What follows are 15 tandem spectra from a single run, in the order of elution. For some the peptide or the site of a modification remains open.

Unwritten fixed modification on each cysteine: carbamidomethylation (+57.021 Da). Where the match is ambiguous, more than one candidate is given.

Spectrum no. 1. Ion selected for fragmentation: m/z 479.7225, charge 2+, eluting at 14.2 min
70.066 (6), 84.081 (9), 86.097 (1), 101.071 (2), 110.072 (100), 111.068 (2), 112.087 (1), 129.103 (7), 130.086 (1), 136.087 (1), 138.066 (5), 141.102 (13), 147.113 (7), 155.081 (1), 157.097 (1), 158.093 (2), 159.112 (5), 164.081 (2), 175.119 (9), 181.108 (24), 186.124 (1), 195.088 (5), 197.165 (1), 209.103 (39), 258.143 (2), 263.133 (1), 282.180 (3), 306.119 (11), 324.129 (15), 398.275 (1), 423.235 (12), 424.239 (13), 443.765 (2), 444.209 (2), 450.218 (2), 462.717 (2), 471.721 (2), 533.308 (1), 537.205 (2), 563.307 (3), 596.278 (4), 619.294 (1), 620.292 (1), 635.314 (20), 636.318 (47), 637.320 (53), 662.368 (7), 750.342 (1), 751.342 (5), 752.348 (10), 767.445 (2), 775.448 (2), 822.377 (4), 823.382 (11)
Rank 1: HADPDFTR (confidence 0.95)
Neutral mass: 957.430 Da
Labelled peaks: 110.072: imm(H); 209.103: b2+; 181.108: a2+; 635.314: y5+; 324.129: b3+; 423.235: y3+; 306.119: b3-H2O+; 175.119: y1+; 70.066: imm(P); 158.093: y1-NH3+; 750.342: y6+; 112.087: imm(R-NH3)

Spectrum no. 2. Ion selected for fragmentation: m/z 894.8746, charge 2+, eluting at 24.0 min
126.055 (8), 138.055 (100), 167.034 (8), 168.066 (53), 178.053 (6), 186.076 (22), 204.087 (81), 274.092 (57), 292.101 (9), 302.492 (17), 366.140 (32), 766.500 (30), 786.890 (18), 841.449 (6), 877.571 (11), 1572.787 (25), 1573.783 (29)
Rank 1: none found
Neutral mass: 1787.735 Da

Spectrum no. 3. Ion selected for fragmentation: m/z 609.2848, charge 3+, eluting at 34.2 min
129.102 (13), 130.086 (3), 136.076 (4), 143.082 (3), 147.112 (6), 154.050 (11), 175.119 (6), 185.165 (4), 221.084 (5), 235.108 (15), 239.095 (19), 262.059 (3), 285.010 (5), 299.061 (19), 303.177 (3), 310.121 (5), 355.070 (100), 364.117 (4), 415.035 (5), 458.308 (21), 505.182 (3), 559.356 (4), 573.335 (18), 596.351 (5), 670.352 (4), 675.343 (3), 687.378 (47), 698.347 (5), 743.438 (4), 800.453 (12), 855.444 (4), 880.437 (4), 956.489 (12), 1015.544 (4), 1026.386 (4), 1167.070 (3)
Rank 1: SM(+15.99)EDKGM(+15.99)TNINDGLLR (confidence 0.90)
Neutral mass: 1824.833 Da
Labelled peaks: 687.378: y6+; 458.308: y4+; 573.335: y5+; 175.119: y1+; 670.352: y6-NH3+; 1015.544: y9+; 364.117: b3+; 1026.386: b9+; 505.182: b9-NH3++

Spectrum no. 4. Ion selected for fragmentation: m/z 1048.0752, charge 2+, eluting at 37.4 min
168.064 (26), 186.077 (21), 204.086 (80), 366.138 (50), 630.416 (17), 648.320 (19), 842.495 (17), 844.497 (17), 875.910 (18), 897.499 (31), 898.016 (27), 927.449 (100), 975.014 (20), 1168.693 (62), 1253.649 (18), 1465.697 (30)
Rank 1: VSDIRPGSDPTKPDATLVVK (confidence 0.90)
Neutral mass: 2094.136 Da
Labelled peaks: 927.449: b9+; 1168.693: y11+; 897.499: y17++; 975.014: b19++; 1253.649: b12+; 842.495: y8+; 630.416: y6+

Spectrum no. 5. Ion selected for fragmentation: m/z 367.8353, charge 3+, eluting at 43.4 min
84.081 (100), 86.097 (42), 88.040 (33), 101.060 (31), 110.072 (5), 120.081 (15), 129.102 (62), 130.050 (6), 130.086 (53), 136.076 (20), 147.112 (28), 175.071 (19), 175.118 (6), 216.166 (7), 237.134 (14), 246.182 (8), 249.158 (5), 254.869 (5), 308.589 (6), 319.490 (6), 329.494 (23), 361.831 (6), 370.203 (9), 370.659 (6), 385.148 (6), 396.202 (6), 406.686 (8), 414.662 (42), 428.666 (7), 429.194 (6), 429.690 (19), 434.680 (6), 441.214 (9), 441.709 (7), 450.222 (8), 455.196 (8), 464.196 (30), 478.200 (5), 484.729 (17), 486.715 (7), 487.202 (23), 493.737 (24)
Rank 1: unknown
Neutral mass: 1100.484 Da

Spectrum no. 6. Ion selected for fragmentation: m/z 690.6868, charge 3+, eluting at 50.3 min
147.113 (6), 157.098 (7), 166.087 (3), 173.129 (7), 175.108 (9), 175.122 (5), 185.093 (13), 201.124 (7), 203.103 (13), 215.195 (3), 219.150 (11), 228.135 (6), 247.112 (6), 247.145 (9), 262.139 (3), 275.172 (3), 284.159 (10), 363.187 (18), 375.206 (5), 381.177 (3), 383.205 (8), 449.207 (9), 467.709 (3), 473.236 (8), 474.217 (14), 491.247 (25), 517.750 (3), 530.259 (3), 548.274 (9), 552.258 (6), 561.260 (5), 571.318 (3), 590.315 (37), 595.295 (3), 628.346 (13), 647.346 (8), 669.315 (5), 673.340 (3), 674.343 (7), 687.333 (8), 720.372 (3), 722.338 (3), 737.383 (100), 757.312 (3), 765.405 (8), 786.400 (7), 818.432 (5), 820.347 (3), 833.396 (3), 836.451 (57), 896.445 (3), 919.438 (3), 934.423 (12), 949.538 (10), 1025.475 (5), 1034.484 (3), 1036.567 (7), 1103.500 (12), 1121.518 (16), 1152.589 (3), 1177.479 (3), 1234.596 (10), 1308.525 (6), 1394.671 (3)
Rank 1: TTVM(+15.99)VKNEDSLVFVQTDK (confidence 0.99)
Neutral mass: 2069.039 Da
Labelled peaks: 737.383: y6+; 836.451: y7+; 590.315: y5+; 491.247: y4+; 363.187: y3+; 1121.518: b10+; 474.217: y4-NH3+; 185.093: b2-H2O+; 203.103: b2+; 1103.500: b10-H2O+; 219.150: int(VF-CO); 1234.596: b11+; 284.159: b3-H2O+; 949.538: y8+; 247.145: int(VF); 175.108: a2+; 548.274: b5+; 449.207: b4+; 473.236: y4-H2O+; 201.124: int(TV); 1036.567: y9+; 173.129: int(TV-CO); 552.258: b10-H2O++; 147.113: y1+; 228.135: int(VQ); 247.112: int(VM(+15.99)); 818.432: y7-H2O+; 375.206: int(M(+15.99)VK); 561.260: b10++; 262.139: y2+; 896.445: b16-NH3++; 517.750: b9++; 1394.671: y12+; 530.259: b5-H2O+; 1034.484: b9+

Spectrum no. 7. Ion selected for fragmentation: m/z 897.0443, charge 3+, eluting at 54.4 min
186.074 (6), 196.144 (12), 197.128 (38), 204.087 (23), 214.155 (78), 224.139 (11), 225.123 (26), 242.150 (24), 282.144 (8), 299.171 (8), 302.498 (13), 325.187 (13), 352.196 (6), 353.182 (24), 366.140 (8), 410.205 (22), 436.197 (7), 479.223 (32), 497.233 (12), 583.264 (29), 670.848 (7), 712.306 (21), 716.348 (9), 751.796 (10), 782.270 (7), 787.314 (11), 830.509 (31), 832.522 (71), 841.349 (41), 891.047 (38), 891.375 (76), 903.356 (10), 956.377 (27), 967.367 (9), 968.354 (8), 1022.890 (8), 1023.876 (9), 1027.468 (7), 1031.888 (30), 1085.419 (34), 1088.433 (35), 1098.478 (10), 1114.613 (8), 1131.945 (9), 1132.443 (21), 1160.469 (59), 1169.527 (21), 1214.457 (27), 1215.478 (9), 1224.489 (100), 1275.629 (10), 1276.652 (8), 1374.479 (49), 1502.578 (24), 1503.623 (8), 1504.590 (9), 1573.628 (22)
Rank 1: QLGAGSIEECAAKCEEDEEFTCR (confidence 0.99)
Neutral mass: 2688.111 Da
Labelled peaks: 1224.489: y21++; 214.155: a2+; 891.375: prec-H2O+++ isotope; 1160.469: y19++; 1374.479: y10+; 841.349: y6+; 891.047: prec-H2O+++; 1088.433: y17++; 1085.419: y8+; 1031.888: y16++; 583.264: y4+; 1214.457: y9+; 956.377: y7+; 225.123: b2-NH3+; 242.150: b2+; 353.182: b4-NH3+; 1502.578: y11+; 1573.628: y12+; 410.205: b5-NH3+; 712.306: y5+; 1132.443: y18++ isotope; 1169.527: b12-H2O+; 497.233: b6-NH3+; 224.139: b2-H2O+; 787.314: y12++; 751.796: y11++; 1098.478: b11-H2O+; 967.367: y15++; 1215.478: y21-H2O++; 1131.945: y18++; 1022.890: y16-H2O++; 282.144: b3-NH3+; 299.171: b3+; 436.197: y3+; 352.196: b4-H2O+

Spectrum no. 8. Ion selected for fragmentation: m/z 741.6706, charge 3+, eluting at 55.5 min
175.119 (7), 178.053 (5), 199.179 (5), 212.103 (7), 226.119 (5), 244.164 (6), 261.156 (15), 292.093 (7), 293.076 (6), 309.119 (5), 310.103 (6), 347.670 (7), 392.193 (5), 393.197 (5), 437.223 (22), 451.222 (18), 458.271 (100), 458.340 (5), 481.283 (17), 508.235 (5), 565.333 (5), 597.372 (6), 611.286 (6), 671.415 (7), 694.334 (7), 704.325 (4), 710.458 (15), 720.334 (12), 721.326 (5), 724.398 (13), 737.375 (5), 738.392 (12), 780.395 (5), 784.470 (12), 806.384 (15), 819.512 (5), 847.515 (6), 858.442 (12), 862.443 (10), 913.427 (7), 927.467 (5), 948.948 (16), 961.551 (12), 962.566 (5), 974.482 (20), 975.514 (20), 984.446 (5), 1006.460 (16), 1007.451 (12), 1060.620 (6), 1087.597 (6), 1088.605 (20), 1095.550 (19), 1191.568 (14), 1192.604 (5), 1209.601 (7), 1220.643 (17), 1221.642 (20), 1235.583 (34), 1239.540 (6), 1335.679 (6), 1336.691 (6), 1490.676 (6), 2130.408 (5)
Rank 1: NPDAEIRPWCYTM(+15.99)DPSVR (confidence 0.90)
Neutral mass: 2221.990 Da
Labelled peaks: 458.271: y4+; 1006.460: y16++; 948.948: y15++; 720.334: y6+; 175.119: y1+; 212.103: b2+; 913.427: y14++; 310.103: b3-NH3+; 984.446: y8+; 309.119: b3-H2O+

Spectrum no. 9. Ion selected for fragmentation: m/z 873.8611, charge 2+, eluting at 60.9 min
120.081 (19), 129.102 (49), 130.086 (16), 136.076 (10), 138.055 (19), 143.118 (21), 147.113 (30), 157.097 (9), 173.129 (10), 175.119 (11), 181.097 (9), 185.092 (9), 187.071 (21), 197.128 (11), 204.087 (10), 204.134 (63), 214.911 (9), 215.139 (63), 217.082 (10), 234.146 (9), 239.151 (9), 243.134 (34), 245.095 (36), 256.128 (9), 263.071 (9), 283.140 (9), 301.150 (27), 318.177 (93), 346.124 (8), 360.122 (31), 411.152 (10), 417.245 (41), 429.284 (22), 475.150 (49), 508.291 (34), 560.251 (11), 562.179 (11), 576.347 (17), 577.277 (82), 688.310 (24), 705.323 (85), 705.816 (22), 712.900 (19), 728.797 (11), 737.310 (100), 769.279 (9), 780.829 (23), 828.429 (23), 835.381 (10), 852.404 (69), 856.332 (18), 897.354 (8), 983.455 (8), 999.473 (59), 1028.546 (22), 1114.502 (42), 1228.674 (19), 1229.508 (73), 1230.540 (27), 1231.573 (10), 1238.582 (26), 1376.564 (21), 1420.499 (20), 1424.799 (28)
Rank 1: ADSPM(+15.99)DDFFQCVNGK (confidence 0.99)
Neutral mass: 1745.708 Da
Labelled peaks: 737.310: y12++; 318.177: y3+; 577.277: y5+; 852.404: y7+; 204.134: y2+; 999.473: y8+; 129.102: y1-H2O+; 475.150: int(PM(+15.99)DD); 1114.502: y9+; 417.245: y4+; 245.095: int(PM(+15.99)); 360.122: int(PM(+15.99)D); 147.113: y1+; 301.150: y3-NH3+; 688.310: y6-NH3+; 780.829: y13++; 1376.564: y11+; 187.071: b2+; 120.081: imm(F); 130.086: y1-NH3+; 728.797: y12-NH3++; 560.251: y5-NH3+; 835.381: y7-NH3+; 185.092: int(SP); 157.097: int(SP-CO); 263.071: int(M(+15.99)D)

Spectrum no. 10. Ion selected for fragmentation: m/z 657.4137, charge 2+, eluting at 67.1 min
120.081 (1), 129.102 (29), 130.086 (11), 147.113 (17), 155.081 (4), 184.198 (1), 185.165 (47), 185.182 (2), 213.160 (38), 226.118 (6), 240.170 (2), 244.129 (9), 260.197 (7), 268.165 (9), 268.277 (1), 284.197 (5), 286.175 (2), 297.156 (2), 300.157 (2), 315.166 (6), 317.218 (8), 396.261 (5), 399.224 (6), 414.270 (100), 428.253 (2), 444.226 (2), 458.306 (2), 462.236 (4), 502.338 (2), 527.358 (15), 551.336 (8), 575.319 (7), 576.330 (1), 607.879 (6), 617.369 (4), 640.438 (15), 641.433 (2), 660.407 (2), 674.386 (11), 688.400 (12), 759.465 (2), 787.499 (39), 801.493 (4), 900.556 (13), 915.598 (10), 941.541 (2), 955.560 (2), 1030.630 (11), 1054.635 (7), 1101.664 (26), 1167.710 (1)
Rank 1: VLADKFIIPGLK (confidence 0.99)
Neutral mass: 1312.813 Da
Labelled peaks: 414.270: y4+; 185.165: a2+; 787.499: y7+; 213.160: b2+; 129.102: y1-H2O+; 1101.664: y10+; 147.113: y1+; 640.438: y6+; 527.358: y5+; 900.556: b8+; 130.086: y1-NH3+; 674.386: b6+; 1030.630: y9+; 915.598: y8+; 268.165: int(IPG); 244.129: int(DK); 551.336: y10++; 317.218: y3+; 1054.635: b10+; 260.197: y2+; 399.224: b4+; 607.879: y11++; 315.166: int(ADK); 284.197: b3+; 396.261: y4-H2O+; 155.081: int(PG); 462.236: int(ADKF); 502.338: int(KFII); 300.157: int(LAD); 428.253: int(LADK); 458.306: y8++; 1167.710: b11+; 120.081: imm(F)

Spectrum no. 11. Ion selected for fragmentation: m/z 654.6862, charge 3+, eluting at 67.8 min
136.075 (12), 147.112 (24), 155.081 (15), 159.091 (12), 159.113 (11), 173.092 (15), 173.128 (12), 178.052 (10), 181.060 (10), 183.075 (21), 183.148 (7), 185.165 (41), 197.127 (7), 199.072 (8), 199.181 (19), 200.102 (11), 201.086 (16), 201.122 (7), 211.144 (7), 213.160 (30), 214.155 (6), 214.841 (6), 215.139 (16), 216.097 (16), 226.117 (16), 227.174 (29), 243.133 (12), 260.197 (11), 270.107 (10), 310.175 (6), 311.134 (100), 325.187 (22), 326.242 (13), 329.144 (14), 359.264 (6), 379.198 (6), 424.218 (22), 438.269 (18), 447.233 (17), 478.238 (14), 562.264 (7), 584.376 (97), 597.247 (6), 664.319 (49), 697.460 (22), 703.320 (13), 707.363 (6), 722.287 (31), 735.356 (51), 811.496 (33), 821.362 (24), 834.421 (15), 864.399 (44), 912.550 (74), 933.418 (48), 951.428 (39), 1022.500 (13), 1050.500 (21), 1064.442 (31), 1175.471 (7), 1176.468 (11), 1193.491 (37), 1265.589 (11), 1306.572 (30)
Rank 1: RYSAWAESVTNLPQVIK (confidence 0.99)
Neutral mass: 1961.037 Da
Labelled peaks: 584.376: y5+; 912.550: y8+; 735.356: b6+; 664.319: b5+; 933.418: b8-H2O+; 864.399: b7+; 185.165: int(VI-CO); 951.428: b8+; 811.496: y7+; 213.160: int(VI); 147.112: y1+; 325.187: int(NLP); 697.460: y6+; 183.075: int(AE-H2O); 1050.500: b9+; 438.269: int(LPQV); 226.117: int(PQ); 201.086: int(AE); 216.097: int(TN); 173.092: int(AE-CO); 478.238: b4+; 1022.500: a9+; 173.128: int(VT-CO); 159.091: imm(W); 136.075: imm(Y); 1265.589: b11+; 260.197: y2+; 183.148: int(LP-CO); 211.144: int(LP); 201.122: int(VT); 359.264: y3+; 707.363: a6+

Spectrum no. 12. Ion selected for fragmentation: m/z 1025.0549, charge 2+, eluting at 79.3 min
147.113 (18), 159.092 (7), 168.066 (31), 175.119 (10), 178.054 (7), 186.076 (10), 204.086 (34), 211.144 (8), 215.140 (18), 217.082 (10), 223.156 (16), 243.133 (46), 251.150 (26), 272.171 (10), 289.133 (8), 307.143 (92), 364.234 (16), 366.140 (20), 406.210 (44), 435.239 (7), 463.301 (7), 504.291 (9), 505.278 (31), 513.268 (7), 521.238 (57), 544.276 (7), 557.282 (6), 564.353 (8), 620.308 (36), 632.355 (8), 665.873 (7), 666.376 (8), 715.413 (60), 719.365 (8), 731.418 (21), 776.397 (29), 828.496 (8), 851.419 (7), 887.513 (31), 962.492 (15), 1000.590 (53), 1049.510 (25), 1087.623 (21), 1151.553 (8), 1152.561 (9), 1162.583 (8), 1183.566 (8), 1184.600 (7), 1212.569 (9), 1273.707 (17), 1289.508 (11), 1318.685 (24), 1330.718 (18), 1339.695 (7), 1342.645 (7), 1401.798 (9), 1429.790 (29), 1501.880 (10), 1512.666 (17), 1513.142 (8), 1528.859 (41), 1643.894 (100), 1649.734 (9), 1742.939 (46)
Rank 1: SRFIQVGVISWGVVDVCK (confidence 0.99)
Neutral mass: 2048.095 Da
Labelled peaks: 1643.894: b15+; 307.143: y2+; 715.413: b13++; 521.238: y4+; 1000.590: b9+; 1742.939: b16+; 406.210: y3+; 1528.859: b14+; 620.308: y5+; 887.513: b8+; 776.397: y7+; 1429.790: b13+; 1049.510: y9+; 1318.685: y12+; 731.418: b6+; 1087.623: b10+; 1330.718: b12+; 147.113: y1+; 1273.707: b11+; 962.492: y8+; 1401.798: a13+; 504.291: b4+; 632.355: b5+; 666.376: b12++ isotope; 1162.583: y10+; 289.133: y2-H2O+; 719.365: y6+; 159.092: imm(W); 665.873: b12++

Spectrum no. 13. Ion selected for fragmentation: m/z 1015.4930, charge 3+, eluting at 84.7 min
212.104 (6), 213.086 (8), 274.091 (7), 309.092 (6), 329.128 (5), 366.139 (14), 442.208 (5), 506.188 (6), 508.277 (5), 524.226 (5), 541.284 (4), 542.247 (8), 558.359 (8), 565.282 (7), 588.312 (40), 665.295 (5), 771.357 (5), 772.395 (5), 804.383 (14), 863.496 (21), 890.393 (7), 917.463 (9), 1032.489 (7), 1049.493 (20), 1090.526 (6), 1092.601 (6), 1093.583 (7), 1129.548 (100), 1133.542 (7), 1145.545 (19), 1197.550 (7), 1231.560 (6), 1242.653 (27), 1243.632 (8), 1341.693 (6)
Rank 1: KEVYM(+15.99)PSSIFQDDFVIPDISEPGTWK (confidence 0.90)
Neutral mass: 3043.457 Da
Labelled peaks: 1129.548: y10+; 588.312: y5+; 1242.653: y11+; 804.383: y7+; 917.463: y8+; 213.086: int(PD); 1032.489: y9+; 565.282: y10++; 1341.693: y12+; 506.188: int(FQDD); 442.208: int(PGTW)

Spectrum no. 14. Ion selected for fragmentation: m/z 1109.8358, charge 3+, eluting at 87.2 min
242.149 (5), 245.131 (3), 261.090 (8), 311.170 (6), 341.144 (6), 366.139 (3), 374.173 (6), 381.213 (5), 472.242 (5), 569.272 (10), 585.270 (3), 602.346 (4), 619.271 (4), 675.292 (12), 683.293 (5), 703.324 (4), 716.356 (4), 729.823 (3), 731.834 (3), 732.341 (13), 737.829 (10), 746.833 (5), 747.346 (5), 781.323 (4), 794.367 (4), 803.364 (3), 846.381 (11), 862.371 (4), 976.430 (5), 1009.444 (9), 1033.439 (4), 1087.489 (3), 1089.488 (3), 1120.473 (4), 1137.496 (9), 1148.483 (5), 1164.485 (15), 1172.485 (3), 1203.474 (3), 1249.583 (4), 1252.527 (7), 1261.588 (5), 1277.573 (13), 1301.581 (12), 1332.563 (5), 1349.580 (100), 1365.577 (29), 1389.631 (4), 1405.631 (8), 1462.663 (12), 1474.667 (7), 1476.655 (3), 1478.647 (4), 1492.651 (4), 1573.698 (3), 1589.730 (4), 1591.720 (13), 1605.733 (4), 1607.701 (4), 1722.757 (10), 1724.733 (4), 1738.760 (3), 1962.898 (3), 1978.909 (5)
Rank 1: KDDIM(+15.99)LDEGMLQSLMELPDQYNYGMYAK (confidence 0.98)
Neutral mass: 3326.486 Da
Labelled peaks: 1349.580: y11+; 1164.485: b10+; 732.341: y6+; 1277.573: b11+; 1591.720: y13+; 1462.663: y12+; 675.292: y11++; 846.381: y7+; 569.272: y5+; 737.829: b13-H2O++; 1722.757: y14+; 1009.444: y8+; 1137.496: y9+; 261.090: int(ME); 1405.631: b12+; 1474.667: b13-H2O+; 1252.527: y10+; 341.144: b3-H2O+; 374.173: int(LME); 242.149: int(LQ); 381.213: y3+; 472.242: b4+; 746.833: b13++; 976.430: b8+; 1332.563: y11-NH3+; 1978.909: b17+; 1033.439: b9+; 794.367: b14-H2O++; 619.271: b5+; 1492.651: b13+; 1605.733: b14+; 1120.473: y9-NH3+; 1249.583: a11+; 703.324: b12++; 245.131: int(ML); 1476.655: y25-NH3++; 803.364: b14++; 731.834: y12++; 1573.698: y13-H2O+; 1087.489: b19-NH3++

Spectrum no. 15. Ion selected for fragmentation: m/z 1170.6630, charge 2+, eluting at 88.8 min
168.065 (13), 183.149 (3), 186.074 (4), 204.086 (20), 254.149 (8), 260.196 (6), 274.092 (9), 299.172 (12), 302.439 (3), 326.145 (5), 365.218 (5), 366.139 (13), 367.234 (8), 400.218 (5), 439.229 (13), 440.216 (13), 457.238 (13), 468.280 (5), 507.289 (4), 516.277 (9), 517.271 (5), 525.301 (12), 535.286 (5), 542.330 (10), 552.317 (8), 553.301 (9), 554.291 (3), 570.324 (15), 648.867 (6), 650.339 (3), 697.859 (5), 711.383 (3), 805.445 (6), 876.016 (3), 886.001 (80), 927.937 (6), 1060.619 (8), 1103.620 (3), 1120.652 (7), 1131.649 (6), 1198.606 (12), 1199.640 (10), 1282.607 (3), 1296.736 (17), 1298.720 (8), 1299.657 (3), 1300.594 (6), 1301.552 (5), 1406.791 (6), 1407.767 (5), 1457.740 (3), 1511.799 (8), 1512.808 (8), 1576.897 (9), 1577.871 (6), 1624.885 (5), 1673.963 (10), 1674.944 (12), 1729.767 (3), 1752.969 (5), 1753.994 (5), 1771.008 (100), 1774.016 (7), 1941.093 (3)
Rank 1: NALTGLPPGLFQASATLDTLVLK (confidence 0.90)
Neutral mass: 2339.311 Da
Labelled peaks: 1771.008: y17+; 886.001: y17++; 570.324: b6+; 457.238: b5+; 439.229: b5-H2O+; 440.216: b5-NH3+; 299.172: b3+; 1673.963: y16+; 542.330: a6+; 553.301: b6-NH3+; 1576.897: y15+; 552.317: b6-H2O+; 1060.619: y10+; 1406.791: y13+; 1131.649: y11+; 260.196: y2+; 1752.969: y17-H2O+; 365.218: int(GLPP); 1753.994: y17-NH3+; 400.218: b4+; 1941.093: y19+; 650.339: b7-NH3+

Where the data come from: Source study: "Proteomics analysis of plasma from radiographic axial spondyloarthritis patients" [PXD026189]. The specimen is from Homo sapiens. Sample conditions: material: depleted plasma; treatment: adalimumab; clinical group: axial spondyloarthritis, non-responder. The proteins had been digested by trypsin. Mass spectrometer used: Q Exactive HF.